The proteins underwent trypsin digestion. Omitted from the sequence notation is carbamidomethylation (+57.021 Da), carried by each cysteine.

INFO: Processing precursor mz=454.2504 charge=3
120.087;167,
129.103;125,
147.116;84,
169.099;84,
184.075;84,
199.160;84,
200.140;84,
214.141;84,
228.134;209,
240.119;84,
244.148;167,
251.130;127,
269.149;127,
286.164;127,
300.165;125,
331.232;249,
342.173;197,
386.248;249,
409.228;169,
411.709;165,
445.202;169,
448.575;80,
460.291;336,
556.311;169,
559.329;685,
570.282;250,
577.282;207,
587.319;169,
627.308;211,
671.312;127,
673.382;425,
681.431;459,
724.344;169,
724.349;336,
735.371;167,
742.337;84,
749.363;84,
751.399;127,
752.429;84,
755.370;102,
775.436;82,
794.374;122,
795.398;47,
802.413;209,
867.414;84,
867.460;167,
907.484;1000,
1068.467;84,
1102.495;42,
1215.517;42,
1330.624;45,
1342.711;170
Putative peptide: KGSLSNTNVEALK
Match probability: 0.65
Next best: KGSISNTNVEALK, 0.30
I/L variants: identical fragment masses.
Neutral mass: 1359.729 Da
Annotated peaks (top candidate):
129.103  y1-H2O
147.116  y1
169.099  b2-NH3
228.134  b5-H2O++
331.232  y3
386.248  b4
448.575  parent-NH3+++
460.291  y4
559.329  y5
570.282  b6-NH3
587.319  b6
671.312  b7-NH3
673.382  y6
802.413  b8